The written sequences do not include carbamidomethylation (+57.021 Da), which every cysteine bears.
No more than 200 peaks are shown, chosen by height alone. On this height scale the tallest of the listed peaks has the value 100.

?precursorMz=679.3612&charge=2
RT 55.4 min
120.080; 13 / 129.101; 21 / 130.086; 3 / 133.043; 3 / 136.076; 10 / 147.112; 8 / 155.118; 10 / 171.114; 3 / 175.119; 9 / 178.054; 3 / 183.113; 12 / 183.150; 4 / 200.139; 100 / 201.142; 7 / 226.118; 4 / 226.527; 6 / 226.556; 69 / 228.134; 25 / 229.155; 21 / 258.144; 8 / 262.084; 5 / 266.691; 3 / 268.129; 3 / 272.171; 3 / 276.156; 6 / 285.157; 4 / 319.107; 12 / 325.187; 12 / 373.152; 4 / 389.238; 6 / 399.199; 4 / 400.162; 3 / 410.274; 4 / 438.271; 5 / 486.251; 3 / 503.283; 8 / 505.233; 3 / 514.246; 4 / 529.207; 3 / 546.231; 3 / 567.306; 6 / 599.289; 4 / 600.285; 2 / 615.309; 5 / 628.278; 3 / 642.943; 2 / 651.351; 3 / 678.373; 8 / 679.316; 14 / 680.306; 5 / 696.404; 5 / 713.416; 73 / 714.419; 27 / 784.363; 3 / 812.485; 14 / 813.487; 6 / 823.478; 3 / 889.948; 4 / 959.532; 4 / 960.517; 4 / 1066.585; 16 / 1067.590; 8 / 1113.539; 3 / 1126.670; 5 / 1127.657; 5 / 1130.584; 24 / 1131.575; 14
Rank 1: NIGNM(ox)VPLNIEK
Match confidence: confident
Alternative assignments: nothing close
Modified residues: oxidation on M5
Formula: C58H100N16O19S
Calculated monoisotopic mass: 1356.7071 Da
Intensity explained: 60%
Backbone bonds with an ion: 9 of 11
From protein: ABC transporter substrate-binding protein (CBS1_02065, A0ABX5QQP1)
Taxon: Fervidobacterium changbaicum
Precursor neutral mass: 1356.708 Da
Residues whose order the peaks leave open: N1-I2, P7-L8
Peaks accounted for: 147.11 y1, 276.16 y2, 389.24 y3, 503.28 y4, 713.42 y6, 812.49 y7, 959.53 y8, 1130.58 y10, 228.13 b2, 285.16 b3, 399.20 b4, 546.23 b5, 129.10 y1-H2O, 130.09 y1-NH3, 258.14 y2-H2O, 486.25 y4-NH3, 1066.59 y10-CH4SO, 268.13 b3-NH3, 529.21 b5-NH3, 628.28 b6-NH3, 200.14 a2, 171.11 int IG, 262.08 int NM(ox), 319.11 int GNM(ox), 325.19 int PLN, 438.27 int PLNI, 201.14 a2 M+1, 714.42 y6 M+1, 813.49 y7 M+1, 1067.59 y10-CH4SO M+1

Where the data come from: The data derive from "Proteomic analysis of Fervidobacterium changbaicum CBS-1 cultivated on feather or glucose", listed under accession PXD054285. Sample organism: Fervidobacterium changbaicum. Sample details: strain: CBS-1; genome: CP026721. The digest was prepared with trypsin. The spectra were recorded on Orbitrap Exploris 480.